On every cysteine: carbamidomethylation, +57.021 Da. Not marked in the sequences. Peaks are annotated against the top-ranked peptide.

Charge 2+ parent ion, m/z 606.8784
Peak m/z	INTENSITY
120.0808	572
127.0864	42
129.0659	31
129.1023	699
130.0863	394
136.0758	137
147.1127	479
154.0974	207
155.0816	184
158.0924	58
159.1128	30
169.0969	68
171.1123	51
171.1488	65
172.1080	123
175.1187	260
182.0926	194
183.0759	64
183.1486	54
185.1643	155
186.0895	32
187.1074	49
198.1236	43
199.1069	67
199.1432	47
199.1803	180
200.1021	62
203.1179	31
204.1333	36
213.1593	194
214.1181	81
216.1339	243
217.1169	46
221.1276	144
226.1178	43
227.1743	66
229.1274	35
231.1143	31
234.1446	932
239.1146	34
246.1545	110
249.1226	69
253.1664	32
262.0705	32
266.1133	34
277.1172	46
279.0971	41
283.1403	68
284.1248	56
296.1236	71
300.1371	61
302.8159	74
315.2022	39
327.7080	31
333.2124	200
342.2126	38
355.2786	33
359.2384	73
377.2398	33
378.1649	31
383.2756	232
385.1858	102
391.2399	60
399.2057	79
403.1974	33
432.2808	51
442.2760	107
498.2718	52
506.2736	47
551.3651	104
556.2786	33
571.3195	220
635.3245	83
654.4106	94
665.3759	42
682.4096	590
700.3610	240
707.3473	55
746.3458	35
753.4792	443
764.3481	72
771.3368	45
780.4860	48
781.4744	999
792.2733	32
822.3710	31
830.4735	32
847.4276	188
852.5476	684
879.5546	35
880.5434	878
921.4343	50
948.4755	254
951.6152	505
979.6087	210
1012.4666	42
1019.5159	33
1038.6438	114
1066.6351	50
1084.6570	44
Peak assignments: 147.1127: y1 +K, 234.1446: y2 +S, 333.2124: y3 +V, 432.2808: y4 +V, 830.4735: y8, 227.1743: b2 +LL, 383.2756: b3 +R, 551.3651: b5 +PA, 682.4096: b6 +M, 781.4744: b7 +V, 391.2399: b7^2, 880.5434: b8 +V, 979.6087: b9 +V, 1066.6351: b10 +S, 129.1023: y1-18, 130.0863: y1-17, 216.1339: y2-18, 217.1169: y2-17, 315.2022: y3-18, 665.3759: b6-17, 199.1803: a2, 355.2786: a3, 654.4106: a6, 753.4792: a7, 852.5476: a8, 951.6152: a9, 1038.6438: a10, 159.1128: VS-28 internal, 169.0969: PA internal, 171.1488: VV-28 internal, 187.1074: VS internal, 199.1432: VV internal, 231.1143: MV internal, 300.1371: PAM internal, 399.2057: PAMV internal, 498.2718: PAMVV internal
Proposed peptide: LLRPAMVVVSK [99%]
Error: -0.1 ppm; Explained intensity: 61%; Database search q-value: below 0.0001; Organism: Proteus mirabilis

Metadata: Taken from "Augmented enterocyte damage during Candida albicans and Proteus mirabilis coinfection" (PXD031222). Organisms in this study: Candida albicans and Proteus mirabilis HI4320. Sample details: strain: HI4320; medium: KBM cell culture medium; treatment: none (unconditioned medium); time: 5 h. Proteins were cut into peptides with trypsin. Analysis was carried out on Q Exactive HF.